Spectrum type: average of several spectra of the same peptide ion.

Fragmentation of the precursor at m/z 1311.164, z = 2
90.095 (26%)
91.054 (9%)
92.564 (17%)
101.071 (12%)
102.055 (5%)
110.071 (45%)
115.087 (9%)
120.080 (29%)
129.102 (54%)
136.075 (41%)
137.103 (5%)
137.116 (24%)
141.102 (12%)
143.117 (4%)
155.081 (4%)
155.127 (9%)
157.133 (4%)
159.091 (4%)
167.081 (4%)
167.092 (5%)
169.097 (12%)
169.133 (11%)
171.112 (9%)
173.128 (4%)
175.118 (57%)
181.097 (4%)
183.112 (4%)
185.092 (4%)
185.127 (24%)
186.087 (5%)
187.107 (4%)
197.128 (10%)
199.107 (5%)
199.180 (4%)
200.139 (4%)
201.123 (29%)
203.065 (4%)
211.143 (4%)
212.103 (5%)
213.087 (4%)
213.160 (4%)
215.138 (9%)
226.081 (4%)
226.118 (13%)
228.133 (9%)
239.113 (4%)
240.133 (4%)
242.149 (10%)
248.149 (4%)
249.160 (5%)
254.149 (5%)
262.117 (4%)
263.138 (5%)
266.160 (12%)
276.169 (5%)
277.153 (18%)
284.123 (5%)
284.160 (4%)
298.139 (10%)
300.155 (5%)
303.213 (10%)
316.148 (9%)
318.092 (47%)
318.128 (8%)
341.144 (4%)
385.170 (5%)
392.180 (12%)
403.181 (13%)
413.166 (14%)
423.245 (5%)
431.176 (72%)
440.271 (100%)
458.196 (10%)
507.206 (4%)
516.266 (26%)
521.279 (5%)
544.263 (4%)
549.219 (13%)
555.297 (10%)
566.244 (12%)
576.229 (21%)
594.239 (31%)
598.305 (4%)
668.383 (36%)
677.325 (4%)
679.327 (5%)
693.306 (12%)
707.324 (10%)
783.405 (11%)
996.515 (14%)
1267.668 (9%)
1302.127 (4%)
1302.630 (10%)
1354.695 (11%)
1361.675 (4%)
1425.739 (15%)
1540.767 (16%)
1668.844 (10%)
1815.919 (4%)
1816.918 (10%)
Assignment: ISDDLYVFKDASGTINVDIDHKR [99%]
Mods: none | Chemical formula: C115H181N31O39 | Calculated mass: 2620.3133 Da | Explained intensity: 59% | From protein: Protein YgiW (ygiW, P0ADU5) | Species: Escherichia coli
What each peak is: [(440.271, "y3"), (431.176, "b4"), (175.118, "y1"), (318.092, "int SDD"), (110.071, "imm H"), (136.075, "imm Y"), (668.383, "y5"), (120.080, "imm F"), (201.123, "b2"), (516.266, "a5"), (277.153, "int LY"), (1540.767, "y14"), (1425.739, "y13"), (996.515, "y8"), (413.166, "b4-H2O"), (403.181, "a4"), (392.180, "int DLY"), (266.160, "int HK"), (783.405, "y6"), (1668.844, "y15"), (707.324, "b6"), (298.139, "b3-H2O"), (1302.630, "precursor-NH3^2"), (555.297, "y4"), (197.128, "int TI-H2O"), (303.213, "y2"), (228.133, "int IN"), (215.138, "int TI"), (316.148, "b3"), (263.138, "int YV"), (249.160, "int LY-CO"), (423.245, "y3-NH3"), (679.327, "a6"), (276.169, "int FK"), (173.128, "a2"), (507.206, "int DDLY"), (203.065, "int SD"), (183.112, "b2-H2O"), (1815.919, "y16"), (544.263, "b5"), (200.139, "int IN-CO")]

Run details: Sample species: Escherichia coli. Fragmented using HCD.